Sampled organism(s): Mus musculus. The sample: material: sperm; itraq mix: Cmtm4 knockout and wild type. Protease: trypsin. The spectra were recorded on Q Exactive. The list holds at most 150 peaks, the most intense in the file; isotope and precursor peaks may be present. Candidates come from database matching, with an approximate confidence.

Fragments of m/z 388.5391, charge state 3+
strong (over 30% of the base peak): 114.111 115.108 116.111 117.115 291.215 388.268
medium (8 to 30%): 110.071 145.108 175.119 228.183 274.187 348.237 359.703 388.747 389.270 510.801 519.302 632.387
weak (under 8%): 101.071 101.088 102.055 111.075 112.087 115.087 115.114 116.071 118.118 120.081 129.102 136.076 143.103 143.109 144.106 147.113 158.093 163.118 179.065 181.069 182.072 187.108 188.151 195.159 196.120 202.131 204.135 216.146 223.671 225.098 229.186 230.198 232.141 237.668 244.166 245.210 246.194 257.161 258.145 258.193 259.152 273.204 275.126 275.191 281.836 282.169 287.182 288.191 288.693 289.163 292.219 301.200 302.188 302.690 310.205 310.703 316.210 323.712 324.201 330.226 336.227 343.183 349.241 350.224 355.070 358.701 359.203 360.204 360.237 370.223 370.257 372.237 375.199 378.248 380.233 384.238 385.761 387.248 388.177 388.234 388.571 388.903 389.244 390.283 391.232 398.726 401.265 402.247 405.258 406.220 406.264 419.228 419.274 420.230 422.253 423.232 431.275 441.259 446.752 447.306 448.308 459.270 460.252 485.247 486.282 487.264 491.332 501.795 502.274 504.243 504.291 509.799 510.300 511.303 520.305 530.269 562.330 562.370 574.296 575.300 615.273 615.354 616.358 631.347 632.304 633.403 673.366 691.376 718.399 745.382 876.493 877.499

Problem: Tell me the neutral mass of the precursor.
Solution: It is 1162.595 Da, since (m/z − 1.00728) × 3 gives that value.

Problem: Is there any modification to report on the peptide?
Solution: Yes. Modification list: an iTRAQ 4-plex tag on the N-terminus.

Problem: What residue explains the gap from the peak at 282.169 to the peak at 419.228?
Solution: Gap: 137.059 | Match: histidine (H) | Residue mass: 137.059

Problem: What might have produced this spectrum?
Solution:
1. (+144.10)-HHLQDDVR (prob. 0.98)

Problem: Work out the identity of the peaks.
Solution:
* 116.111 = reporter ion
* 117.115 = reporter ion
* 114.111 = reporter ion
* 115.108 = reporter ion
* 145.108 = tag ion
* 110.071 = immonium H
* 274.187 = y2
* 175.119 = y1
* 282.169 = b1
* 419.228 = b2
* 158.093 = y1-NH3
* 115.114 = reporter ion
* 275.191 = y2 iso1
* 615.273 = y5-NH3
* 101.071 = immonium Q
* 391.232 = a2
* 118.118 = reporter ion iso1
* 632.304 = y5
* 504.243 = y4
* 257.161 = y2-NH3
* 420.230 = b2 iso1
* 112.087 = immonium R-NH3
* 745.382 = y6
* 111.075 = immonium H iso1